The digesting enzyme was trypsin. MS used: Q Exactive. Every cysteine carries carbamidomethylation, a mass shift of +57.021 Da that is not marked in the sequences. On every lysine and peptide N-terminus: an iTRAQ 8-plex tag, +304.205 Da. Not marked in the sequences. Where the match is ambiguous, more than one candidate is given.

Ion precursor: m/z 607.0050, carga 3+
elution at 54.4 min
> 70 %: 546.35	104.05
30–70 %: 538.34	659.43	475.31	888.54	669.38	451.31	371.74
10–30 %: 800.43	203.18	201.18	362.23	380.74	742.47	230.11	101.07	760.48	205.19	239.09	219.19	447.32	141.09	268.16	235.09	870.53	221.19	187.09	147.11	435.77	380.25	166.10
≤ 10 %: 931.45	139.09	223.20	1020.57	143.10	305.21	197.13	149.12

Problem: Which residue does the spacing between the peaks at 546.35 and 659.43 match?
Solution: The gap comes to 113.08. The residue that fits is leucine or isoleucine (L/I), residue mass 113.08.

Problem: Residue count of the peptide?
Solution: It has 11 residues.

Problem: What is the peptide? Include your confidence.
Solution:
- GLALTQMMMSK - 0.99

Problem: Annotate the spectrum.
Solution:
| m/z | ion |
|---|---|
| 101.07 | imm(Q) |
| 104.05 | imm(M) |
| 230.11 | internal-TQ |
| 305.21 | intact tag |
| 362.23 | b1+ |
| 447.32 | a2+ |
| 451.31 | y1+ |
| 475.31 | b2+ |
| 538.34 | y2+ |
| 546.35 | b3+ |
| 659.43 | b4+ |
| 669.38 | y3+ |
| 742.47 | b5-H2O+ |
| 760.48 | b5+ |
| 800.43 | y4+ |
| 870.53 | b6-H2O+ |
| 888.54 | b6+ |
| 931.45 | y5+ |